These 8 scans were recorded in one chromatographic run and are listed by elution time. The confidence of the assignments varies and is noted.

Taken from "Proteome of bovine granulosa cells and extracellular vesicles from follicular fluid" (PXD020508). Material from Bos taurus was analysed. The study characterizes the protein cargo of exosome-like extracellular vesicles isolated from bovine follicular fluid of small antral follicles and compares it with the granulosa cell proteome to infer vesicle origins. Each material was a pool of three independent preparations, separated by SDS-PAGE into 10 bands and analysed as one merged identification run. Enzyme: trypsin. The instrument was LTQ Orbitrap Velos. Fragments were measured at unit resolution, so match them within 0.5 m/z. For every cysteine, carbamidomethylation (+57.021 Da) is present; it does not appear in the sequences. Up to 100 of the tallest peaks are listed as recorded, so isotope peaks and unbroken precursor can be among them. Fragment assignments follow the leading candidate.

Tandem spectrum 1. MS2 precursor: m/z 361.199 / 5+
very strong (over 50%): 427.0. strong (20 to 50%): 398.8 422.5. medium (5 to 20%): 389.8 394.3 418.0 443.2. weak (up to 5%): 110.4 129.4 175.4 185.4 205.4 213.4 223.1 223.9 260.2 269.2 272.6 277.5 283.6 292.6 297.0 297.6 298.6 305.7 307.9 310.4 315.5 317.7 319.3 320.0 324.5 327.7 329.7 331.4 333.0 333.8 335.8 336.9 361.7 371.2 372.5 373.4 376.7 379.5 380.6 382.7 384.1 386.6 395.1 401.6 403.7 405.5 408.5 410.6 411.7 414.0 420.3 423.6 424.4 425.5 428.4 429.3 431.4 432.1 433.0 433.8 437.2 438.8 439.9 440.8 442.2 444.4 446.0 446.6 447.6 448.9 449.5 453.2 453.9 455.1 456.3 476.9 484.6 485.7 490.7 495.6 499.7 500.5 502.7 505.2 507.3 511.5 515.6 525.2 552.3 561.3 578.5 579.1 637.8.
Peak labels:
429.3 → y_4-NH3
394.3 → b_7-H2O 2+
Proposed sequence: VLARLDHDSLVHSSPR
Chance of being right: 90%
Other candidates: none found
Theoretical neutral mass: 1800.9595 Da | Matched intensity: 6%

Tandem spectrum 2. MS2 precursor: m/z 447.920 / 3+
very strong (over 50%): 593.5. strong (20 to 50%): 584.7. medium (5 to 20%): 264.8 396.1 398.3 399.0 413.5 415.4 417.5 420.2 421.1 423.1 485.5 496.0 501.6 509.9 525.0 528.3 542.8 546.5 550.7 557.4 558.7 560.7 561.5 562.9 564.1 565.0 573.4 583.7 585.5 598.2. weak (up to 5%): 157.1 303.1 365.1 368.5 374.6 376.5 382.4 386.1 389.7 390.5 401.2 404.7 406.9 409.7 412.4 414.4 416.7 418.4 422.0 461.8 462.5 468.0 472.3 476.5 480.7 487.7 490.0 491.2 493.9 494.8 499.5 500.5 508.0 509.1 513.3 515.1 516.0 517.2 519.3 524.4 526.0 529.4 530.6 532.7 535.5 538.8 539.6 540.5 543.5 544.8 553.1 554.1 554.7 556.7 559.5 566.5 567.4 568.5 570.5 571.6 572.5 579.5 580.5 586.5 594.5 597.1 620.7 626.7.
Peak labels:
528.3 → y_4
264.8 → y_4 2+
485.5 → y_8 2+
542.8 → y_9 2+
593.5 → y_10 2+
396.1 → y_10 3+
399.0 → b_8-H2O 2+
Proposed sequence: GVTDIKISPQQR
Chance of being right: 95%
Other candidates: none found
Theoretical neutral mass: 1340.7412 Da | Matched intensity: 27%

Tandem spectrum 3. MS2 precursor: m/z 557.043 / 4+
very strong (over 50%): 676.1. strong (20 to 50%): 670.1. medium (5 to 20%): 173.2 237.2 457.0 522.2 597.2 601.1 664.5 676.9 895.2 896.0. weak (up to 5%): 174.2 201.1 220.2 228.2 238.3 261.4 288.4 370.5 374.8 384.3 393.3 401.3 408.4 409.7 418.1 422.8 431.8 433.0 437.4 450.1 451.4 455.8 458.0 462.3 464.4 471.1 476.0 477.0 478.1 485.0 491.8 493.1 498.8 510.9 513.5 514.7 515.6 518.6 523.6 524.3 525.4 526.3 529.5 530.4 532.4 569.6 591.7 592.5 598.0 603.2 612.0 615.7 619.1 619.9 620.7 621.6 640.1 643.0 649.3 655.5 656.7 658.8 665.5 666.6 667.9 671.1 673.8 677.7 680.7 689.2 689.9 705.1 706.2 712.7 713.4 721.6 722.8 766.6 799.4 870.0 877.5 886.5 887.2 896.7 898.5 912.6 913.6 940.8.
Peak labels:
173.2 → y_3 2+
237.2 → y_4 2+
656.7 → y_11 2+
664.5 → y_18 3+
522.2 → b_10 2+
895.2 → y_16-H2O 2+
Proposed sequence: YALAGRPLAELCDHNAKVAR
Chance of being right: 70%
Other candidates: none found

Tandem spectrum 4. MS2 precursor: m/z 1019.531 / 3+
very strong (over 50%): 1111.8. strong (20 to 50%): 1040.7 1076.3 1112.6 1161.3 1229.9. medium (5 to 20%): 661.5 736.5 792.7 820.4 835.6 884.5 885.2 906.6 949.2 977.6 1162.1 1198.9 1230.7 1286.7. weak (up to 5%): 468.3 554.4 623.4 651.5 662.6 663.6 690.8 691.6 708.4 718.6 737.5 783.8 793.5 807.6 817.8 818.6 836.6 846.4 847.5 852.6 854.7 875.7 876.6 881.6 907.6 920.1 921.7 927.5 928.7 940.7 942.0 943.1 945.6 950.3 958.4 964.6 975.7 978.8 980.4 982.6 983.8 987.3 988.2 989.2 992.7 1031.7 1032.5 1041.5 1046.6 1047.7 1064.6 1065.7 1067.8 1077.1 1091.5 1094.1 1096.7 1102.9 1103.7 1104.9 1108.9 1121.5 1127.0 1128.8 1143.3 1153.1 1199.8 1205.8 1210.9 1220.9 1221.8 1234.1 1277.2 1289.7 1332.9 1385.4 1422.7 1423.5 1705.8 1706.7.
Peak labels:
661.5 → y_5
847.5 → y_7
792.7 → y_14 2+
884.5 → y_16 2+
1040.7 → y_19 2+
1076.3 → y_20 2+
1111.8 → y_21 2+
1161.3 → y_22 2+
1229.9 → y_23 2+
1422.7 → y_27 2+
736.5 → b_7
835.6 → b_8
906.6 → b_9
977.6 → b_10
1064.6 → b_11
1198.9 → b_24 2+
1385.4 → b_27 2+
988.2 → y_18-H2O 2+
1031.7 → y_19-H2O 2+
1046.6 → b_11-H2O
807.6 → a_8
662.6 → y_5 13C
836.6 → b_8 13C
907.6 → b_9 13C
978.8 → b_10 13C
1047.7 → b_11-H2O 13C
1065.7 → b_11 13C
Proposed sequence: VLSDALHVAASPQPSPGPSLREGEPFELR
Chance of being right: 99%
Other candidates: none found
Theoretical neutral mass: 3055.5727 Da | Matched intensity: 62%

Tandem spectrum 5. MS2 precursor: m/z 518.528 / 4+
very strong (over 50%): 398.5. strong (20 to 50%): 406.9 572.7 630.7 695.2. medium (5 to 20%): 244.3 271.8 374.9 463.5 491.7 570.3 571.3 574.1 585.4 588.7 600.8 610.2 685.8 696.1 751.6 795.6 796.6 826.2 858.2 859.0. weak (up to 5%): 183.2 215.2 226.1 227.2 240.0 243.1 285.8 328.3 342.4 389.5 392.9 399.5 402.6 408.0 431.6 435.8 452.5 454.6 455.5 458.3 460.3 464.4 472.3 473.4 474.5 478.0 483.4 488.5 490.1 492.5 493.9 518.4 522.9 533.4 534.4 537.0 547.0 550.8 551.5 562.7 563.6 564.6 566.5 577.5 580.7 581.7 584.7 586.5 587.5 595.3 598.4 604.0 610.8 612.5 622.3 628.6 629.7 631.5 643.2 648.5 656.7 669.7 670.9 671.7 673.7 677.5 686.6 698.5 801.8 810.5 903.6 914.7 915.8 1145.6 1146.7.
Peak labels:
244.3 → y_2
1146.7 → y_9
574.1 → y_9 2+
630.7 → y_10 2+
695.2 → y_11 2+
406.9 → b_6 2+
463.5 → b_7 2+
858.2 → b_13 2+
572.7 → b_13 3+
795.6 → y_7-H2O
491.7 → y_8-H2O 2+ or y_8-NH3 2+
570.3 → b_4 or y_5
796.6 → y_7-H2O 13C
Proposed sequence: M[+15.9949]REHLELFWSRVNIPK
Chance of being right: 98%
Other candidates: none found
Theoretical neutral mass: 2070.0833 Da | Matched intensity: 36%

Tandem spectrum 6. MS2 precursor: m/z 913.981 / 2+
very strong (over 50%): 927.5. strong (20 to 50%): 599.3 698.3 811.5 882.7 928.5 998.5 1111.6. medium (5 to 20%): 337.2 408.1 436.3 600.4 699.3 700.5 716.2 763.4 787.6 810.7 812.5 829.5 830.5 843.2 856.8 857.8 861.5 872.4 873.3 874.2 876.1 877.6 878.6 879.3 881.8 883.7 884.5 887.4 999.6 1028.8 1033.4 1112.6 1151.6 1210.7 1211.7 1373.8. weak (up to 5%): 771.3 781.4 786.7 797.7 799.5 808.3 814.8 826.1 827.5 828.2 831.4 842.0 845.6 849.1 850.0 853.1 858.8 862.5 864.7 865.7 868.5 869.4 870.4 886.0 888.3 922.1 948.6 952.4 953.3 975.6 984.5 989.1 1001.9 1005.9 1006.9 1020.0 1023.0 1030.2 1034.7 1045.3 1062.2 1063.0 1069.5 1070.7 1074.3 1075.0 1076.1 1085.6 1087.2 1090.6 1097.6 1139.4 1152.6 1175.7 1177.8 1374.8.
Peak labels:
829.5 → y_7
812.5 → b_7
927.5 → b_8
998.5 → b_9
1111.6 → b_10
1210.7 → b_11
882.7 → y_8-H2O
883.7 → y_8-H2O 13C
928.5 → b_8 13C
999.6 → b_9 13C
1112.6 → b_10 13C
1211.7 → b_11 13C
Proposed sequence: NM[+15.9949]AKDVHDALVEIISR
Chance of being right: 30%
Other candidates: none found

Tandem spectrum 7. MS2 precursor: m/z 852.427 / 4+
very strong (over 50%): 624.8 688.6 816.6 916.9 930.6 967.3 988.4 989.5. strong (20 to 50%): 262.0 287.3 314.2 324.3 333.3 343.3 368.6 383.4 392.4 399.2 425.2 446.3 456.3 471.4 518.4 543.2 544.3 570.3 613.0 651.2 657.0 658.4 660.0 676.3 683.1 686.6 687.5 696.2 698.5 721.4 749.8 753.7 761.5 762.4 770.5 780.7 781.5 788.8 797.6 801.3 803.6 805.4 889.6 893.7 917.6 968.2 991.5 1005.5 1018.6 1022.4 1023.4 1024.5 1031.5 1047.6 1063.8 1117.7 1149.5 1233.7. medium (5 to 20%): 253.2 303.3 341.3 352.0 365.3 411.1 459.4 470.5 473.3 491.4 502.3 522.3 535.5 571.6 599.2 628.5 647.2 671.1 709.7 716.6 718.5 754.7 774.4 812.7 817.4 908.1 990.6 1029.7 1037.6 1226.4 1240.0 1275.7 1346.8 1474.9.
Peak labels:
303.3 → y_2
518.4 → y_4
688.6 → y_6
780.7 → y_13 2+
916.9 → y_16 2+
967.3 → y_17 2+
343.3 → b_3
471.4 → b_4
917.6 → b_8
1275.7 → b_11
1346.8 → b_12
1474.9 → b_13
803.6 → y_7 or b_7
Proposed sequence: LDNQGKFNAWTAQTNSASEWLQIDLGSQKR
Chance of being right: 99%
Other candidates: none found
Theoretical neutral mass: 3405.6702 Da | Matched intensity: 16%

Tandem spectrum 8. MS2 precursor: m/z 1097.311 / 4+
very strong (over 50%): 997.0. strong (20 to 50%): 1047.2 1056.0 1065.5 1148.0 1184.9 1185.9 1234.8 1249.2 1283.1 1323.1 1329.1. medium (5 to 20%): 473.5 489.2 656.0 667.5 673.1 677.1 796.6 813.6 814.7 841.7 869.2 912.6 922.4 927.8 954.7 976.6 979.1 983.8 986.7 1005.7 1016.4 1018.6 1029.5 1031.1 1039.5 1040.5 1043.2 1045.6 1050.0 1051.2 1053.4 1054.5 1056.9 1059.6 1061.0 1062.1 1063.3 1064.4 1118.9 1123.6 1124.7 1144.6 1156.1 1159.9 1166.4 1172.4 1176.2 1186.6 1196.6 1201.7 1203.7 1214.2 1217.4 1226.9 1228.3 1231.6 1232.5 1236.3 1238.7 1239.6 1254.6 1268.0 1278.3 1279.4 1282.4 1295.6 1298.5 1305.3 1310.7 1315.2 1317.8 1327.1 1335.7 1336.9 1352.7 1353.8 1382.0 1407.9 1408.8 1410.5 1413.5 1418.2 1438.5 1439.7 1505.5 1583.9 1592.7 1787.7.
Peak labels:
813.6 → y_7
976.6 → y_8
1123.6 → y_9
1238.7 → y_10
1352.7 → y_11
677.1 → y_11 2+
912.6 → y_15 2+
1005.7 → y_17 2+
1184.9 → y_21 2+
1305.3 → y_23 2+
1056.0 → y_28 3+
1329.1 → y_35 3+
1232.5 → b_23 2+
1282.4 → b_24 2+
1787.7 → b_32 2+
814.7 → y_7 13C
1124.7 → y_9 13C
1239.6 → y_10 13C
1353.8 → y_11 13C
Proposed sequence: SDAEPSVFLFKPSDEQLKTGTVSVVCLVNDFYPKDINVK
Chance of being right: 90%
Other candidates: none found
Theoretical neutral mass: 4385.2141 Da | Matched intensity: 24%